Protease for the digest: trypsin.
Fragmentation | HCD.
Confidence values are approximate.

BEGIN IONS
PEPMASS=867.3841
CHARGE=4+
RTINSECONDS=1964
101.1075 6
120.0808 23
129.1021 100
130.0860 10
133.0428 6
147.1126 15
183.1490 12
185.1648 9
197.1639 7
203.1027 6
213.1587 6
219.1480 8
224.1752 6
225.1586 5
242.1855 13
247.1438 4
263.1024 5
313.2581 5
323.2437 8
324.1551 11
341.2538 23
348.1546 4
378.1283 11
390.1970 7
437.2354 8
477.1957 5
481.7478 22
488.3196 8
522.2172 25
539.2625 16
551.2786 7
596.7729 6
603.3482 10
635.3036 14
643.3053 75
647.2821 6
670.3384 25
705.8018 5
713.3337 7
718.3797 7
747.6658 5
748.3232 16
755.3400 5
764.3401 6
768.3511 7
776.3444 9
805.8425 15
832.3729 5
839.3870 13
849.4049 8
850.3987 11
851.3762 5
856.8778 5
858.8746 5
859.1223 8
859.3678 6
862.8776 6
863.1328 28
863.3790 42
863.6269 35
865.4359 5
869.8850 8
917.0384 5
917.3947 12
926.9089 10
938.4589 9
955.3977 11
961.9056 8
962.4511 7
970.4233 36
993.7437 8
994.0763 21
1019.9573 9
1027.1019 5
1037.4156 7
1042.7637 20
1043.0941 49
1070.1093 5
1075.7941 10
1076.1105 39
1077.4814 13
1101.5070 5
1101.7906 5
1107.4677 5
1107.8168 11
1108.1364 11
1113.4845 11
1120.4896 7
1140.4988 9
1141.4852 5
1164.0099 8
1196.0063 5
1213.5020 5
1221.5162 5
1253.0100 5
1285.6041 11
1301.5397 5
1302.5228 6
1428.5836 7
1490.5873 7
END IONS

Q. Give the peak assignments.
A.
147.1126: y(1) +K
390.1970: y(3) +NE
849.4049: y(7)
481.7478: y(8)(2+) +I
539.2625: y(9)(2+) +D
596.7729: y(10)(2+) +D
748.3232: y(13)(2+) +SSE
805.8425: y(14)(2+) +D
869.8850: y(15)(2+) +K
926.9089: y(16)(2+) +N
970.4233: y(17)(2+) +S
647.2821: y(17)(3+)
1019.9573: y(18)(2+) +V
1120.4896: y(20)(2+) +SN
1164.0099: y(21)(2+) +S
776.3444: y(21)(3+)
1221.5162: y(22)(2+) +D
1301.5397: y(23)(2+) +C[Carbamidomethyl]
917.0384: y(24)(3+) +F
955.3977: y(25)(3+) +D
993.7437: y(26)(3+) +D
1042.7637: y(27)(3+) +F
1075.7941: y(28)(3+) +V
1113.4845: y(29)(3+) +L
242.1855: b(2) +KL
341.2538: b(3) +V
488.3196: b(4) +F
603.3482: b(5) +D
718.3797: b(6) +D
865.4359: b(7) +F
1140.4988: b(9) +C[Carbamidomethyl]D
1428.5836: b(12) +SSN
764.3401: b(13)(2+) +V
1253.0100: b(22)(2+)
1107.4677: b(29)(3+)
129.1021: y(1)-H2O
130.0860: y(1)-NH3
832.3729: y(7)-NH3
961.9056: y(17)-NH3(2+)
224.1752: b(2)-H2O
225.1586: b(2)-NH3
323.2437: b(3)-H2O
705.8018: b(12)-H2O(2+)
755.3400: b(13)-H2O(2+)
101.1075: a(1)
313.2581: a(3)
862.8776: precursor-H2O(4+)
863.1328: precursor-NH3(4+)
185.1648: int(LV-CO)
213.1587: int(LV)
219.1480: int(VF-CO)
247.1438: int(VF)
263.1024: int(FD)
378.1283: int(FDD)
477.1957: int(VFDD)
120.0808: imm. F
133.0428: imm. C(cam)
863.3790: precursor-NH3(4+)+i
863.6269: precursor-NH3(4+)+2i
994.0763: y(26)(3+)+i
1043.0941: y(27)(3+)+i

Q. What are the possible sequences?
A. KLVFDDFC[Carbamidomethyl]DSSNVSNKDSSEDDISRSENEK
Estimated confidence: 99%

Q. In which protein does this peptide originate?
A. ORC ubiquitin ligase 1 (OBI1, Q5W0B1), residues 425 to 454.